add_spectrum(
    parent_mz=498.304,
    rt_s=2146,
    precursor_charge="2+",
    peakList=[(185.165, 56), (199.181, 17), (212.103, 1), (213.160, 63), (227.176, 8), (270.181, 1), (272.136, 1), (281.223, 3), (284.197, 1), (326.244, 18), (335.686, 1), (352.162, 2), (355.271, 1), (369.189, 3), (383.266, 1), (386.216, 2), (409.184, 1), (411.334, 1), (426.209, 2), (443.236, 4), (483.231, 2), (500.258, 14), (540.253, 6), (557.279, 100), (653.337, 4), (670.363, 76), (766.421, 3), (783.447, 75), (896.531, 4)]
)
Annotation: 185.165 -> a2, 199.181 -> internal II-CO, 212.103 -> internal PN, 213.160 -> b2, 227.176 -> internal II, 272.136 -> y2-NH3, 284.197 -> internal ILG, 326.244 -> b3, 335.686 -> y7++, 369.189 -> y3-NH3, 386.216 -> y3, 426.209 -> y4-NH3, 443.236 -> y4, 483.231 -> y5-NH3, 500.258 -> y5, 540.253 -> y6-NH3, 557.279 -> y6, 653.337 -> y7-NH3, 670.363 -> y7, 766.421 -> y8-NH3, 783.447 -> y8, 896.531 -> y9
Call: VIILGGGPNR
Reliability: 99%
Molecular formula: C44H78N14O12
Explained intensity: 98%
Source protein: Carbamoyl-phosphate synthase, large subunit (carB2, Q8KC34)
Location: 96-105
Measured neutral mass: 994.593 Da

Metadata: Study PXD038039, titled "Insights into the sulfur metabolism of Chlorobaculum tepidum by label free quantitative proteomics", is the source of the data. The sample analysed here came from Chlorobaculum tepidum TLS. The sample: material: extracellular sulfur globules; time: 40 hours post incubation. Protease for the digest: trypsin. Frag. method: HCD.